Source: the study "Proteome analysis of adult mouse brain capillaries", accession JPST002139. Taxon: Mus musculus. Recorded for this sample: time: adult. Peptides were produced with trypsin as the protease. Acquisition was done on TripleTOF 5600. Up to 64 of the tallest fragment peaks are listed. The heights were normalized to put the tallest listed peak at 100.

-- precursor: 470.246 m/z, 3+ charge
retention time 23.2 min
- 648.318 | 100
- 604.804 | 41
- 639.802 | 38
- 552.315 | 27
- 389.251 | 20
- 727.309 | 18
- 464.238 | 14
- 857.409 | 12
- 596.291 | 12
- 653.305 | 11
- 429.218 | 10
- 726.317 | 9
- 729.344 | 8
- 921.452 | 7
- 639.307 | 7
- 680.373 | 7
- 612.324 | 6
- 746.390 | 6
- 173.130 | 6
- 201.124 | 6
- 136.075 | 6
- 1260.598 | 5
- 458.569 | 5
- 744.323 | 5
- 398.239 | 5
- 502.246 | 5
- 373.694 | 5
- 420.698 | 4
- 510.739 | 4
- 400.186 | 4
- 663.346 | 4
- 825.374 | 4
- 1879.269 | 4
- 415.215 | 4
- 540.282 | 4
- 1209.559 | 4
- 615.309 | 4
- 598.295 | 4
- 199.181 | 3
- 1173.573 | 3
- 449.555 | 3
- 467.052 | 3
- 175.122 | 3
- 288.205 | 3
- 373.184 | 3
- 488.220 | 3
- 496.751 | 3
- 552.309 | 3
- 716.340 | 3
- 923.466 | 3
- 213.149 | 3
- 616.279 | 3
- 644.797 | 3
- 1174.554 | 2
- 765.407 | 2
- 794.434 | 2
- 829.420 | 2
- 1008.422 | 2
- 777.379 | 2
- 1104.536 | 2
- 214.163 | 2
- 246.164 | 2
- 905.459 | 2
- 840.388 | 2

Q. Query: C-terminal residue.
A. Arginine, i.e. R.

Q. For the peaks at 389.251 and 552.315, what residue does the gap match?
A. The two peaks differ by 163.064; this matches tyrosine (Y), residue mass 163.063.

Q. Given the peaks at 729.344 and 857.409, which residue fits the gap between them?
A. Gap: 128.065 | Match: glutamine (Q) | Residue mass: 128.059

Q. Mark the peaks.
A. 136.08 -> immonium Y, 173.13 -> a2, 175.12 -> y1, 201.12 -> b2, 288.21 -> y2, 373.18 -> int. SER, 389.25 -> y3, 420.70 -> b7-NH3++, 429.22 -> b7++, 464.24 -> prec-H2O+++, 510.74 -> b8++, 540.28 -> y8++, 552.32 -> y4, 596.29 -> y9-NH3++, 598.30 -> b5-NH3, 604.80 -> y9++, 615.31 -> b5, 639.31 -> y10-H2O++, 639.80 -> y10-NH3++, 648.32 -> y10++, 663.35 -> y5-NH3, 680.37 -> y5, 729.34 -> b6, 777.38 -> y6-NH3, 829.42 -> a7, 840.39 -> b7-NH3, 857.41 -> b7, 905.46 -> y7-H2O, 923.47 -> y7

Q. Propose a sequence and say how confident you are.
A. LSERENQYTLR
Probability: 99%

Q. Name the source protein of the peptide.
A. Laminin subunit alpha-4 (Lama4, P97927), residues 318 to 328.